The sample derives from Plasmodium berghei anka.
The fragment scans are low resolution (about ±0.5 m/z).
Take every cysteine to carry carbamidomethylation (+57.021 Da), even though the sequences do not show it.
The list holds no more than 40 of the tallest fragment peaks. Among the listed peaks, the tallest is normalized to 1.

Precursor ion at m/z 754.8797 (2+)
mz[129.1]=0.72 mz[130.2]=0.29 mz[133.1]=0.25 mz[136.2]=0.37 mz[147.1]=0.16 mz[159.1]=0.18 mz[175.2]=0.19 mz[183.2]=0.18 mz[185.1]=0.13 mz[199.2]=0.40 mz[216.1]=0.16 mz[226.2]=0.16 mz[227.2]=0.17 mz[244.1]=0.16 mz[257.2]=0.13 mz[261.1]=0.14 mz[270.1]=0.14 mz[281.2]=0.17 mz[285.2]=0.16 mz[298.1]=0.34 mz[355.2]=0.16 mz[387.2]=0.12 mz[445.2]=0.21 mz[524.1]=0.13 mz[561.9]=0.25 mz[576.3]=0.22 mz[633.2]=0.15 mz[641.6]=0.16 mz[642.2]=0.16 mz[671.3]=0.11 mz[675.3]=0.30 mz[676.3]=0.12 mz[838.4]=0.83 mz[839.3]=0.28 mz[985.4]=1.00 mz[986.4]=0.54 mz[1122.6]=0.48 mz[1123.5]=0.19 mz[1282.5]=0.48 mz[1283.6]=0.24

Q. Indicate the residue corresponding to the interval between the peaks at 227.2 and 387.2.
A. The difference is 160.0, which corresponds to cysteine (C) with carbamidomethylation, residue mass 160.0.

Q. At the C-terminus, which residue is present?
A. Arginine, i.e. R.

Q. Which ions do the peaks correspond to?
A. 136.2 Y immonium | 175.2 y1 | 199.2 a2 | 227.2 b2 | 270.1 y2-18 | 387.2 b3 | 561.9 y8^2 | 576.3 y4 | 642.2 y9^2 | 671.3 b5 | 675.3 y5 | 676.3 y5 iso1 | 838.4 y6 | 839.3 y6 iso1 | 985.4 y7 | 986.4 y7 iso1 | 1122.6 y8 | 1123.5 y8 iso1 | 1282.5 y9 | 1283.6 y9 iso1

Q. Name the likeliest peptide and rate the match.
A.
* IICHFYVQCLR - very high